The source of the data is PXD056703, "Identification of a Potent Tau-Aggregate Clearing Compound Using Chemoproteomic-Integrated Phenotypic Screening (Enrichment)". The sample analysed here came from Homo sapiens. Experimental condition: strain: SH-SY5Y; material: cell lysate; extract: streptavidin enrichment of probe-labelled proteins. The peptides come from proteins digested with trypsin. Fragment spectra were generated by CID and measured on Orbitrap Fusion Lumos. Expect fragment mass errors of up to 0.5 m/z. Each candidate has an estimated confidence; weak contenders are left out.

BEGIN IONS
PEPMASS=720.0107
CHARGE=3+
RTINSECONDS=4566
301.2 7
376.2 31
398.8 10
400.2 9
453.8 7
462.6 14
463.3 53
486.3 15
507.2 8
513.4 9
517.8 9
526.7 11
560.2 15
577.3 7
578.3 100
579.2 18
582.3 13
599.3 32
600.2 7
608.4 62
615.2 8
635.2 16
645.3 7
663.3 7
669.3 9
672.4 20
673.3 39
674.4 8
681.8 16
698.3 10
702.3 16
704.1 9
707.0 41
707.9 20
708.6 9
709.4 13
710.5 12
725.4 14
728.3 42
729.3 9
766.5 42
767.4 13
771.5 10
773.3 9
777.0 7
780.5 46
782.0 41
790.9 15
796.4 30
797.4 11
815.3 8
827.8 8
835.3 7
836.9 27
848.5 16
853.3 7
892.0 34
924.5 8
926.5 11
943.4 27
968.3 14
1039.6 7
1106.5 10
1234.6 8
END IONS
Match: INEELESQYQQSMDSK[+229.1629], secure
PTMs: a TMT 6/10/11-plex tag on K16 | Chemical formula: C87[13C]4H145N22[15N]O35S | Mass error: +0.2 ppm | Backbone bonds with an ion: 12 of 15 | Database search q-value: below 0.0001 | Neutral mass: 2157.010 Da
Ions assigned:
* 376.2 = y1
* 398.8 = y5 2+
* 463.3 = y2
* 486.3 = b4
* 526.7 = y7 2+
* 578.3 = y3
* 579.2 = y3 isotope
* 582.3 = b5-NH3
* 599.3 = b5
* 600.2 = b5 isotope
* 608.4 = y8 2+
* 663.3 = y9-H2O 2+
* 672.4 = y9 2+
* 681.8 = b11 2+
* 707.0 = y10-H2O 2+
* 709.4 = y4
* 725.4 = b12 2+
* 728.3 = b6
* 729.3 = b6 isotope
* 771.5 = y11-H2O 2+
* 780.5 = y11 2+
* 782.0 = b13-H2O 2+
* 790.9 = b13 2+
* 796.4 = y5
* 797.4 = y5 isotope
* 815.3 = b7
* 836.9 = y12 2+
* 848.5 = b14 2+
* 892.0 = b15 2+
* 924.5 = y6
* 943.4 = b8
* 1106.5 = b9
* 1234.6 = b10